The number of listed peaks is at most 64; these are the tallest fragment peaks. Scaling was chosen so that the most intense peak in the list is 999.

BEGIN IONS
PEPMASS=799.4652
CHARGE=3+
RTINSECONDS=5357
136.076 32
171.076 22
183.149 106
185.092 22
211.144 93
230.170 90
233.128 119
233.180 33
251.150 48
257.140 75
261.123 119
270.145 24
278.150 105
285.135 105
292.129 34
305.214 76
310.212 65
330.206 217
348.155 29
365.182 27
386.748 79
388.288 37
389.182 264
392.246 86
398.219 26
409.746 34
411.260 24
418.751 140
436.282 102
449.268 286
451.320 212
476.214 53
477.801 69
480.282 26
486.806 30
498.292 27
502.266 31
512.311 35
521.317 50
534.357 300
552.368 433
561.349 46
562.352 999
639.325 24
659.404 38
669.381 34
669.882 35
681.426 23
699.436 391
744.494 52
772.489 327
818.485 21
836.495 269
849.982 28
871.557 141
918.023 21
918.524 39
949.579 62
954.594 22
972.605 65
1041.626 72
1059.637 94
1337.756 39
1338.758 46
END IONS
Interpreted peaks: 451.320 -> y1; 552.368 -> y2; 699.436 -> y3; 836.495 -> y4; 418.751 -> y4²⁺; 949.579 -> y5; 1337.756 -> y8; 669.381 -> y8²⁺; 918.023 -> y13²⁺; 392.246 -> b1; 449.268 -> b2; 562.352 -> b3; 659.404 -> b4; 772.489 -> b5; 871.557 -> b6; 972.605 -> b7; 1059.637 -> b8; 681.426 -> y3-H2O; 818.485 -> y4-H2O; 409.746 -> y4-H2O²⁺; 954.594 -> b7-H2O; 1041.626 -> b8-H2O; 534.357 -> a3; 744.494 -> a5; 183.149 -> int. IP-CO; 185.092 -> int. SP; 211.144 -> int. IP; 233.128 -> int. PY-CO; 251.150 -> int. IH; 257.140 -> int. HF-CO; 261.123 -> int. PY; 285.135 -> int. HF; 292.129 -> int. YQ; 310.212 -> int. PIV; 348.155 -> int. SPY; 389.182 -> int. PYQ; 398.219 -> int. IHF; 411.260 -> int. PIVT; 476.214 -> int. SPYQ; 498.292 -> int. PIVTS; 502.266 -> int. PYQI; 639.325 -> int. PYQIH; 136.076 -> imm Y; 305.214 -> tag ion; 669.882 -> y8²⁺ M+1; 918.524 -> y13²⁺ M+1; 1338.758 -> y8 M+1
Possible peptides:
  [TMTpro]-SGIPIVTSPYQIHFTK[TMTpro]	secure, 99%
PTMs: a TMTpro tag on the N-terminus and a TMTpro tag on K16
Molecular formula: C100[13C]14H180N22[15N]4O29
Error: -1.0 ppm
Explained intensity: 85%
Cleavages seen: 13 of 15
Protein match: Complement C3 (C3, P01026)
Protein positions: 344-359
Organism: Rattus norvegicus
Precursor neutral mass: 2395.374 Da
Stretches of unproven order: P9-Q11

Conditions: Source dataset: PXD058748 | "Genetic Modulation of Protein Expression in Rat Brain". The sample was prepared from Rattus norvegicus. Conditions of this sample: material: whole brain. Proteins were proteolysed with trypsin. The measurements used Orbitrap Fusion as the mass spectrometer and HCD for fragmentation.